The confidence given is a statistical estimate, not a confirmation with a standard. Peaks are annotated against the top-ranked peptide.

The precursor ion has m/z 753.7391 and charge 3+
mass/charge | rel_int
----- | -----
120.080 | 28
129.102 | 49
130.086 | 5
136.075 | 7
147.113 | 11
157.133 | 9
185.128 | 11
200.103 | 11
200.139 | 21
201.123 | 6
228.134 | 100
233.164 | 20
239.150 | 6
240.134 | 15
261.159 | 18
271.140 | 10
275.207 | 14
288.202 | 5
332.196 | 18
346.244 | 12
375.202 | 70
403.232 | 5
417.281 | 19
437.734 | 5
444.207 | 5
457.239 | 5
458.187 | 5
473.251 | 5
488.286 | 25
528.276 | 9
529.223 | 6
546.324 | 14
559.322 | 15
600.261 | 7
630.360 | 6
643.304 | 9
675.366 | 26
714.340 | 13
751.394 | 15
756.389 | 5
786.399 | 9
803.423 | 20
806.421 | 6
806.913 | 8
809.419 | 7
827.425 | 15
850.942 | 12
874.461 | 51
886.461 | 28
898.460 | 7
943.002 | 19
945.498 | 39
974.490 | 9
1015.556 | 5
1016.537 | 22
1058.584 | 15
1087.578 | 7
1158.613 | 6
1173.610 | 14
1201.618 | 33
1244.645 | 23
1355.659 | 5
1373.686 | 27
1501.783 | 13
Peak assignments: y1 +K at 147.113, y2 +K at 275.207, y3 +A at 346.244, y4 +A at 417.281, y5 +E at 546.324, y6 +E at 675.366, y7 +Q at 803.423, y8 +A at 874.461, y8^2+ at 437.734, y9 +A at 945.498, y9^2+ at 473.251, y10 +L at 1058.584, y11 +D at 1173.610, y12 +A at 1244.645, y13 +E at 1373.686, y14 +K at 1501.783, y14^2+ at 751.394, y16^2+ +AQ at 850.942, y17^2+ +A at 886.461, y18^2+ +L at 943.002, y19^2+ +F at 1016.537, b2 +[Carbamyl]-AI at 228.134, b3 +F at 375.202, b4 +L at 488.286, b5 +A at 559.322, b6 +A at 630.360, b9 +QKE at 1015.556, b11 +AD at 1201.618, y1-H2O at 129.102, y1-NH3 at 130.086, y7-NH3 at 786.399, y15-H2O^2+ at 806.421, y15-NH3^2+ at 806.913, a2 at 200.139, LA-CO internal at 157.133, LA internal at 185.128, AQ internal at 200.103, IF-CO internal at 233.164, IF internal at 261.159, AAQ internal at 271.140, FLA internal at 332.196, FLAA internal at 403.232, KEAD internal at 444.207, AQKE internal at 457.239, AQEE internal at 458.187, immonium F at 120.080
Sequence: [Carbamyl]-AIFLAAQKEADLAAQEEAAKK, probability 99%
Mods: carbamylation on the N-terminus
Theoretical neutral mass: 2258.1907 Da
Precursor mass error: +2.1 ppm
Intensity explained: 86%

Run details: The material is from Homo sapiens. Experimental condition: clinical group: histologically normal; time: fetal; material: testis; extract: basic reversed-phase peptide fractionation; method: basic reversed-phase fractionation, LTQ Orbitrap Elite; fraction: 08. The digestion used trypsin. Fragment ions were generated by HCD.